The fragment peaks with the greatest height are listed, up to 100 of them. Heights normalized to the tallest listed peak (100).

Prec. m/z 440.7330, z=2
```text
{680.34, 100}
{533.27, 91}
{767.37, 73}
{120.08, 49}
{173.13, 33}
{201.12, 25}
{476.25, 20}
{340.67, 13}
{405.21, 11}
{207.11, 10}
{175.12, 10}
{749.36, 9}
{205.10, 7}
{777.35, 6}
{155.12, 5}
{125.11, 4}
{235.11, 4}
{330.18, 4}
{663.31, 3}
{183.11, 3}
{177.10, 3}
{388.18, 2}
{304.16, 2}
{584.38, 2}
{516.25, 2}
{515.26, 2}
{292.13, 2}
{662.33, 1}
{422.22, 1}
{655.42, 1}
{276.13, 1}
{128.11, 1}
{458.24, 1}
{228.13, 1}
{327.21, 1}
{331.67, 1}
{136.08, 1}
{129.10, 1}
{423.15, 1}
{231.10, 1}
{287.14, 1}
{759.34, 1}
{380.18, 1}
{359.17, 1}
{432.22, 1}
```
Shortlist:
1. LSFGATER 0.99
Theoretical neutral mass: 879.4450 Da | Explained intensity: 94% | Cleavages seen: 7 of 7 | Source protein: Leucine-rich repeat-containing protein 40 (LRRC40, Q9H9A6) | Residues: 70-77 | Organism: Homo sapiens | Order not shown by the fragments: none
Peak labels: 680.34 is y6+ | 533.27 is y5+ | 767.37 is y7+ | 120.08 is imm F | 173.13 is a2+ | 201.12 is b2+ | 476.25 is b5+ | 340.67 is y6++ | 405.21 is b4+ | 207.11 is internal-SF-CO | 175.12 is y1+ | 749.36 is y7-H2O+ | 205.10 is internal-FG | 235.11 is internal-SF | 330.18 is b3-H2O+ | 663.31 is y6-NH3+ | 183.11 is b2-H2O+ | 177.10 is internal-FG-CO | 388.18 is y3-NH3+ | 304.16 is y2+ | 516.25 is y5-NH3+ | 515.26 is y5-H2O+ | 292.13 is internal-SFG | 662.33 is y6-H2O+ | 276.13 is internal-FGA | 458.24 is b5-H2O+ | 331.67 is y6-H2O++ | 231.10 is internal-TE | 287.14 is y2-NH3+ | 432.22 is prec-NH3++

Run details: Sample from Homo sapiens. Fragmentation: HCD.